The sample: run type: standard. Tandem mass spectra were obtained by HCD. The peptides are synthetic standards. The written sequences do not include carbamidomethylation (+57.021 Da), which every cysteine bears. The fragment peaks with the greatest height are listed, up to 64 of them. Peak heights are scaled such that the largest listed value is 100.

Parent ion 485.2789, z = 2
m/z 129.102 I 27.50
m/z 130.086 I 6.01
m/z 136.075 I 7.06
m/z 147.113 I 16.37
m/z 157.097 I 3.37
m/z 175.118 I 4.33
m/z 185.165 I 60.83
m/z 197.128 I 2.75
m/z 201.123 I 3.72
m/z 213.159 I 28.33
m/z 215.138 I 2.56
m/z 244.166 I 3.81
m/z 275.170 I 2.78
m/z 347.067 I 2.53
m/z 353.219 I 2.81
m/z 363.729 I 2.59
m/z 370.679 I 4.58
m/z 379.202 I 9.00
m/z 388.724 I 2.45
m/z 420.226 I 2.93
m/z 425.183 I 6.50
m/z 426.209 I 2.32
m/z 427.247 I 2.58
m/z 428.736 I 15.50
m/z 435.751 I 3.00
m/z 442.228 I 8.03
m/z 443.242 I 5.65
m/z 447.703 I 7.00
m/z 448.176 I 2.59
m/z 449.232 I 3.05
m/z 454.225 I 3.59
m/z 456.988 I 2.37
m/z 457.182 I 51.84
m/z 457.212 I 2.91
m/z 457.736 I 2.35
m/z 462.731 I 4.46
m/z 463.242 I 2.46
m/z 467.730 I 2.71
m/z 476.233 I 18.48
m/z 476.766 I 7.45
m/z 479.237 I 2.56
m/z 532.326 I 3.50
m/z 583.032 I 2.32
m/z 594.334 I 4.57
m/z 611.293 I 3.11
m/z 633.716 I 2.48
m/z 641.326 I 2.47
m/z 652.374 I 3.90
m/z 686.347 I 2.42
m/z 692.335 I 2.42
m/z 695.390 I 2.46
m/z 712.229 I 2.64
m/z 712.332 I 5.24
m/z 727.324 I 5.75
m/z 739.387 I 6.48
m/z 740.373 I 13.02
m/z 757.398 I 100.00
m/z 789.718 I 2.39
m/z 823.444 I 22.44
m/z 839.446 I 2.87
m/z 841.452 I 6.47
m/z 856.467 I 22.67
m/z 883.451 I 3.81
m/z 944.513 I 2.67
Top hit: IVYRYQK, probability 99%
PTMs: none
Share of listed intensity explained: 62%
Backbone bonds with an ion: 6 of 6
Neutral mass: 968.543 Da
Stretches of unproven order: none
Fragment assignments: y1-18 = 129.102, y1-17 = 130.086, immonium Y = 136.075, y1 = 147.113, a2 = 185.165, b2 = 213.159, y2 = 275.170, y5^2 = 379.202, y6-17^2 = 420.226, y6^2 = 428.736, precursor-17^2 = 476.766, b4 = 532.326, y4 = 594.334, internal-YRYQ = 611.293, b5 = 695.390, y5-17 = 740.373, y5 = 757.398, b6 = 823.444, y6-17 = 839.446, y6 = 856.467